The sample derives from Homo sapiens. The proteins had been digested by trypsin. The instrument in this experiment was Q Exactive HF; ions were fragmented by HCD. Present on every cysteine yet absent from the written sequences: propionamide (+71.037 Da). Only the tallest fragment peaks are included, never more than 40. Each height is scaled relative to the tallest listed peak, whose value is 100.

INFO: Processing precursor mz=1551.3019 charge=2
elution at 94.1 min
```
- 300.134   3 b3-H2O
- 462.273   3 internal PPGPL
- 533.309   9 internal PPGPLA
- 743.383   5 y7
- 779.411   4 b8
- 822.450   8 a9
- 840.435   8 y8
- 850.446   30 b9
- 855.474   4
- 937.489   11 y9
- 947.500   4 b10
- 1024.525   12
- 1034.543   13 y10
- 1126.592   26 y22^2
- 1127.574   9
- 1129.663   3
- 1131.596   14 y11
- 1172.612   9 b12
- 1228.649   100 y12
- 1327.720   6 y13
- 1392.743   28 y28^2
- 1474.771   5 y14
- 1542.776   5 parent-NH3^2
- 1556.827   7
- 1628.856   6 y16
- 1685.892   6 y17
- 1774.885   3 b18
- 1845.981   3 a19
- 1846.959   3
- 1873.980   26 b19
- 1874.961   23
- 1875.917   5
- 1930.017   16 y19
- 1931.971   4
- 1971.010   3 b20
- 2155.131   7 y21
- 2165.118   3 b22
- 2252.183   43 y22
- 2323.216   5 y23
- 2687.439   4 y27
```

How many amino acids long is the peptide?
Its length is 31 residues.

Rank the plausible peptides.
{"GPYPPGPLAPPQPFGPGFVPPPPPPPYGPGR": "99%"}

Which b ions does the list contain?
b8, b9, b10, b12, b18, b19, b20 and b22.

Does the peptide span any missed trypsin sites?
No.

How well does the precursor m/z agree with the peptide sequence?
Calculated m/z 1551.3054 implies an error of -2.3 ppm.